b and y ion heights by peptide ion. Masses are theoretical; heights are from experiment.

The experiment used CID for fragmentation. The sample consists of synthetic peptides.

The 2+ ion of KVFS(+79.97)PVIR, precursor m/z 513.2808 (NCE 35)
[175.119]=13 "y1"
[228.171]=7 "b2"
[242.666]=2 "y4 2+"
[271.622]=1 "b4 2+"
[288.203]=9 "y2"
[326.165]=1 "y5 2+"
[369.683]=6 "b6 2+"
[375.239]=6 "b3"
[387.271]=4 "y3"
[399.699]=7 "y6 2+"
[426.225]=6 "b7 2+"
[449.233]=6 "y7 2+"
[484.324]=100 "y4"
[542.237]=3 "b4"
[639.290]=4 "b5"
[651.323]=11 "y5"
[738.359]=3 "b6"
[798.391]=18 "y6"
[851.443]=7 "b7"
[897.459]=17 "y7"

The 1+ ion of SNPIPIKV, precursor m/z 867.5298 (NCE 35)
[299.135]=2 "b3"
[359.265]=5 "y3"
[412.219]=2 "b4"
[509.272]=16 "b5"
[569.402]=100 "y5"
[622.356]=91 "b6"
[750.451]=81 "b7"

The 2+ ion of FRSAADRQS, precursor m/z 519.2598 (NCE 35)
[234.108]=2 "y2"
[304.177]=17 "b2"
[324.159]=1 "y6 2+"
[367.675]=2 "y7 2+"
[390.210]=78 "y3"
[391.209]=16 "b3"
[402.709]=79 "b7 2+"
[445.726]=7 "y8 2+"
[462.246]=8 "b4"
[466.738]=22 "b8 2+"
[505.237]=7 "y4"
[533.283]=12 "b5"
[576.274]=9 "y5"
[647.311]=18 "y6"
[648.310]=100 "b6"
[734.343]=52 "y7"
[804.411]=5 "b7"

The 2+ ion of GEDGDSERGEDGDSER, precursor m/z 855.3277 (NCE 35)
[391.194]=19 "y3"
[510.721]=4 "y9 2+"
[561.179]=2 "b6"
[563.242]=59 "y5"
[618.758]=72 "y11 2+"
[678.269]=5 "y6"
[704.782]=100 "y13 2+"
[762.296]=15 "y14 2+"
[807.312]=9 "y7"
[846.322]=26 "b8"
[864.333]=3 "y8"
[1032.386]=6 "b10"
[1147.413]=54 "b11"
[1149.477]=3 "y10"
[1319.462]=36 "b13"
[1406.494]=2 "b14"
[1535.536]=3 "b15"

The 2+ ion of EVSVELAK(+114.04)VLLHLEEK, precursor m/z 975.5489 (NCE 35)
[276.155]=1 "y2"
[316.150]=8 "b3"
[405.198]=8 "y3"
[415.219]=8 "b4"
[485.764]=6 "b8 2+"
[490.792]=5 "y8 2+"
[518.282]=100 "y4"
[535.298]=4 "b9 2+"
[544.261]=20 "b5"
[591.840]=9 "b10 2+"
[611.861]=16 "y9 2+"
[647.380]=6 "y10 2+"
[648.382]=2 "b11 2+"
[655.341]=75 "y5"
[657.345]=12 "b6"
[703.922]=21 "y11 2+"
[716.912]=7 "b12 2+"
[728.383]=10 "b7"
[768.425]=91 "y6"
[773.454]=12 "b13 2+"
[817.977]=25 "y13 2+"
[837.975]=12 "b14 2+"
[861.493]=40 "y14 2+"
[881.509]=70 "y7"
[902.496]=29 "b15 2+"
[911.028]=26 "y15 2+"
[980.578]=15 "y8"
[1069.589]=21 "b9"
[1182.673]=17 "b10"
[1222.715]=53 "y9"
[1293.753]=40 "y10"
[1295.757]=31 "b11"
[1406.837]=26 "y11"
[1432.816]=55 "b12"
[1535.879]=21 "y12"
[1545.900]=19 "b13"
[1634.948]=1 "y13"
[1674.943]=28 "b14"
[1721.980]=2 "y14"
[1803.985]=4 "b15"

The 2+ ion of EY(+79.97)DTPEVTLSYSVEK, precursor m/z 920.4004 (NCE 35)
[373.080]=6 "b2"
[375.224]=12 "y3"
[413.221]=2 "y7 2+"
[462.256]=17 "y4"
[463.745]=17 "y8 2+"
[488.106]=11 "b3"
[513.279]=1 "y9 2+"
[577.801]=4 "y10 2+"
[589.154]=18 "b4"
[625.319]=5 "y5"
[626.327]=4 "y11 2+"
[686.207]=6 "b5"
[712.351]=27 "y6"
[734.364]=5 "y13 2+"
[815.250]=11 "b6"
[825.435]=19 "y7"
[855.879]=11 "y14 2+"
[926.483]=19 "y8"
[1015.366]=7 "b8"
[1025.551]=14 "y9"
[1128.450]=9 "b9"
[1154.594]=11 "y10"
[1215.482]=2 "b10"
[1251.647]=100 "y11"
[1352.694]=1 "y12"
[1378.545]=2 "b11"
[1465.577]=2 "b12"
[1467.721]=4 "y13"
[1564.646]=3 "b13"
[1693.688]=3 "b14"

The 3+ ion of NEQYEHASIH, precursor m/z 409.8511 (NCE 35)
[156.077]=5 "y1"
[244.093]=24 "b2"
[282.648]=7 "y5 2+"
[347.169]=15 "y6 2+"
[356.193]=3 "y3"
[372.151]=15 "b3"
[401.162]=14 "b6 2+"
[427.230]=3 "y4"
[428.701]=56 "y7 2+"
[492.730]=100 "y8 2+"
[535.215]=2 "b4"
[557.252]=22 "y9 2+"

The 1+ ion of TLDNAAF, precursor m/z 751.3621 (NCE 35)
[308.160]=1 "y3"
[330.166]=4 "b3"
[422.203]=2 "y4"
[444.209]=7 "b4"
[515.246]=65 "b5"
[537.230]=7 "y5"
[586.283]=100 "b6"
[650.314]=2 "y6"

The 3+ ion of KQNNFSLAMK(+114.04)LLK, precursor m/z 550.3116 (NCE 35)
[186.106]=1 "b3 2+"
[243.127]=11 "b4 2+"
[257.161]=1 "b2"
[260.197]=30 "y2"
[308.213]=4 "y4 2+"
[316.661]=3 "b5 2+"
[360.177]=12 "b6 2+"
[371.204]=7 "b3"
[373.281]=52 "y3"
[409.252]=57 "y6 2+"
[416.719]=29 "b7 2+"
[452.238]=22 "b8 2+"
[465.794]=21 "y7 2+"
[485.247]=10 "b4"
[509.310]=11 "y8 2+"
[517.758]=7 "b9 2+"
[582.844]=5 "y9 2+"
[615.419]=66 "y4"
[632.315]=17 "b5"
[638.827]=29 "b10 2+"
[639.866]=17 "y10 2+"
[695.369]=50 "b11 2+"
[696.887]=3 "y11 2+"
[719.347]=40 "b6"
[746.459]=97 "y5"
[751.911]=100 "b12 2+"
[760.916]=5 "y12 2+"
[817.496]=84 "y6"
[832.431]=46 "b7"
[903.468]=30 "b8"
[930.581]=15 "y7"
[1017.612]=6 "y8"
[1034.509]=18 "b9"

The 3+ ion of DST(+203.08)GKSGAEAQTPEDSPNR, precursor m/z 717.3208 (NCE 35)
[407.688]=2 "y7 2+"
[473.247]=2 "y4"
[588.274]=1 "y5"
[668.797]=3 "b12 2+"
[686.310]=1 "y13 2+"
[814.369]=5 "y7"
[915.417]=1 "y8"
[974.448]=100 "y17 2+"

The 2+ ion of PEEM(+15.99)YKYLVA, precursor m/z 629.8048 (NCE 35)
[189.123]=4 "y2"
[227.103]=11 "b2"
[297.186]=1 "y5 2+"
[302.207]=3 "y3"
[356.145]=14 "b3"
[378.718]=2 "y6 2+"
[397.673]=2 "b6 2+"
[452.236]=2 "y7 2+"
[465.271]=10 "y4"
[479.205]=10 "b7 2+"
[503.181]=30 "b4"
[516.757]=5 "y8 2+"
[535.747]=50 "b8 2+"
[581.278]=4 "y9 2+"
[585.281]=80 "b9 2+"
[593.366]=16 "y5"
[666.244]=100 "b5"
[756.429]=12 "y6"
[794.339]=29 "b6"
[903.464]=9 "y7"
[957.402]=19 "b7"
[1032.507]=22 "y8"
[1070.486]=53 "b8"
[1161.550]=4 "y9"
[1169.555]=2 "b9"

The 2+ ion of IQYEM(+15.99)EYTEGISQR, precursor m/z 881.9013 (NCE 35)
[303.178]=9 "y2"
[390.210]=90 "y3"
[405.213]=9 "b3"
[503.294]=15 "y4"
[534.256]=11 "b4"
[541.759]=2 "y9 2+"
[560.315]=99 "y5"
[615.277]=3 "y10 2+"
[679.798]=2 "y11 2+"
[681.291]=13 "b5"
[689.358]=48 "y6"
[761.330]=65 "y12 2+"
[790.405]=82 "y7"
[810.334]=33 "b6"
[825.359]=19 "y13 2+"
[953.469]=51 "y8"
[973.397]=34 "b7"
[1074.445]=18 "b8"
[1082.511]=45 "y9"
[1203.487]=41 "b9"
[1229.547]=37 "y10"
[1260.509]=17 "b10"
[1358.589]=33 "y11"
[1373.593]=100 "b11"
[1460.625]=12 "b12"
[1521.653]=93 "y12"
[1588.684]=11 "b13"